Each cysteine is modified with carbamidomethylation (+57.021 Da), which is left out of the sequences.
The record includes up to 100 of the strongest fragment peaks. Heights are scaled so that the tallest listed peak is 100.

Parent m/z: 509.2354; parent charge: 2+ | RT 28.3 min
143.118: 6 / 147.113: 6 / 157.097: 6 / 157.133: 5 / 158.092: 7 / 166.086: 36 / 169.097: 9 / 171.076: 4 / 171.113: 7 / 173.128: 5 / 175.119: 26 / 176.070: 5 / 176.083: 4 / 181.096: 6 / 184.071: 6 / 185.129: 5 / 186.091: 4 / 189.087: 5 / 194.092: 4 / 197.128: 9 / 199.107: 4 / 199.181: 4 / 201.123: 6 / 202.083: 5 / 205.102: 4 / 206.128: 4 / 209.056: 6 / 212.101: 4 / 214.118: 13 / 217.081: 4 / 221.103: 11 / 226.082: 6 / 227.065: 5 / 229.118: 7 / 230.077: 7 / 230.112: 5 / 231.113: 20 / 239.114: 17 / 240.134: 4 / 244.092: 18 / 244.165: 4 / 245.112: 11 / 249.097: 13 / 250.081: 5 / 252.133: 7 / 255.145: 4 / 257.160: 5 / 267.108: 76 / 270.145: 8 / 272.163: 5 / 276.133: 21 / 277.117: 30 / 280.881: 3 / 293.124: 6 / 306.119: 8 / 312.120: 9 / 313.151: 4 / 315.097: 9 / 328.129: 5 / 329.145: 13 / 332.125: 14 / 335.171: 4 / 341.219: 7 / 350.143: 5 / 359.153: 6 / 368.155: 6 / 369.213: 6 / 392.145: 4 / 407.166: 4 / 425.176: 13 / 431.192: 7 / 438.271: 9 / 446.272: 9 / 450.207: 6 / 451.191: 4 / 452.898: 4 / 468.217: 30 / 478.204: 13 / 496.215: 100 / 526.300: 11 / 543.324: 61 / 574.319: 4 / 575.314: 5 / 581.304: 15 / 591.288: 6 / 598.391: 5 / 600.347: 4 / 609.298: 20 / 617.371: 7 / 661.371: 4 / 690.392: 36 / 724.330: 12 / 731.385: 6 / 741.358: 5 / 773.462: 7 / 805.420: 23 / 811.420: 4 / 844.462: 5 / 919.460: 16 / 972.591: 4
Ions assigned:
y1 +F	166.086
b2 +HE	267.108
b3 +T	368.155
b4 +G	425.176
b5 +A	496.215
b6 +I	609.298
b7 +D	724.330
y2-H2O	276.133
y2-NH3	277.117
y3-NH3	392.145
b2-H2O	249.097
b3-H2O	350.143
b4-H2O	407.166
b5-H2O	478.204
b6-H2O	591.288
a2	239.114
a5	468.217
a6	581.304
internal TGA-H2O	212.101
internal TGA	230.112
internal ETGA	359.153
Best hit: HETGAIDQF (confident)
Calculated monoisotopic mass: 1016.4563 Da
Mass error: -0.1 ppm
Matched intensity: 41%
Cleavages seen: 7 of 8
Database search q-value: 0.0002
Protein match: Glutamine synthetase (MMYC01_206307, A0A175VX73)
Organism: Madurella mycetomatis
Measured neutral mass: 1016.456 Da
Termini: one end was not made by the enzyme
Residues the ladder does not order: H1-E2

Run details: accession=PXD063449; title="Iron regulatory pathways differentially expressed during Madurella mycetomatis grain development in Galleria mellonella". This sample is of Madurella mycetomatis origin. Experimental condition: strain: MM55; material: mycelia; treatment: iron limitation; time: 7 days; medium: iron-deplete yeast nitrogen base with glucose and glutamine, pH 6.5; extract: SDS lysate, FASP tryptic digest. Protease for the digest: trypsin. Instrument = Q Exactive; fragmentation = HCD.